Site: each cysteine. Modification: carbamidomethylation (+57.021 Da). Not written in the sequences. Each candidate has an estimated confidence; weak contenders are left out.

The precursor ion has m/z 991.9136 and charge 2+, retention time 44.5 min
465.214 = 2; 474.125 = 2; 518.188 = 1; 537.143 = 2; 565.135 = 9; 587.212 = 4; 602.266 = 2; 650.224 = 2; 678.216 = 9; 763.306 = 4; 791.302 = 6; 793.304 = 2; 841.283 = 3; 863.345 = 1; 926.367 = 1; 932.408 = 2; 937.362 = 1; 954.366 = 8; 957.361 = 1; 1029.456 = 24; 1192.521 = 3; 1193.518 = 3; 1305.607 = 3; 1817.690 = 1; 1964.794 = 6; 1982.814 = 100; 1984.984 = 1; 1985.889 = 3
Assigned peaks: y4+ = 465.21; y5+ = 602.27; y8+ = 932.41; y9+ = 1029.46; y10+ = 1192.52; y11+ = 1305.61; b4+ = 565.14; b5+ = 678.22; b6+ = 791.30; b7+ = 954.37; a4+ = 537.14; a5+ = 650.22; a6+ = 763.31; a7+ = 926.37; p+ = 1982.81; DECI internal = 518.19; y10+ isotope = 1193.52
Interpretation: CDECILYPGCLHGTCK (90%)
Chemical formula: C81H127N23O27S4 | Calculated monoisotopic mass: 1981.8155 Da | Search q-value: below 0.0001 | Precursor neutral mass: 1981.813 Da

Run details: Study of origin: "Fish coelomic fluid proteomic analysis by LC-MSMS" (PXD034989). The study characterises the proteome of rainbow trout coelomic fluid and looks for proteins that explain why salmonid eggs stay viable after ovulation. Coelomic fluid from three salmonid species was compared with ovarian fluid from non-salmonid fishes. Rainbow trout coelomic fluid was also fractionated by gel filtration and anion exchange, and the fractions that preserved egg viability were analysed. Digestion enzyme: trypsin. Tandem mass spectra were obtained on timsTOF Pro.